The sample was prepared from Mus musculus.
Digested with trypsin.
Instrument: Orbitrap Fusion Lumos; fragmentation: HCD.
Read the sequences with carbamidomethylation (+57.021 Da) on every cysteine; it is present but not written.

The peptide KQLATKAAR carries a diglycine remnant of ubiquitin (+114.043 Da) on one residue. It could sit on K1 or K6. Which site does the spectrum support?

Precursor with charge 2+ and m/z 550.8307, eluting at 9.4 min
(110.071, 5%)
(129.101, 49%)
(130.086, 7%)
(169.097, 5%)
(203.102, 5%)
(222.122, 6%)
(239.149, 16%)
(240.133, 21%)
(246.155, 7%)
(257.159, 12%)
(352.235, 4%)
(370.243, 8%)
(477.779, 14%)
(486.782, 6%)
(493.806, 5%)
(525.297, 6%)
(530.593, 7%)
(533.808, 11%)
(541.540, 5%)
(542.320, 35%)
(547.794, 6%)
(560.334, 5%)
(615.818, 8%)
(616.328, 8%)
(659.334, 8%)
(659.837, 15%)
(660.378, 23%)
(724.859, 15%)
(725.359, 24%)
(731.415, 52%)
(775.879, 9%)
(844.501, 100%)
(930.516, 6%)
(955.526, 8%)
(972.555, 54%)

Take y6 at 731.415, y7 at 844.501 and y8 at 972.555: this evidence fits K6 and not K1. The modification is located at K6, i.e. KQLATK[GG]AAR.

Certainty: high
Assigned peaks:
246.155: y2
660.378: y5
731.415: y6
844.501: y7
972.555: y8
486.782: y8²⁺
257.159: b2
370.243: b3
542.320: b5
955.526: y8-NH3
477.779: y8-H2O²⁺
239.149: b2-H2O
240.133: b2-NH3
352.235: b3-H2O
525.297: b5-NH3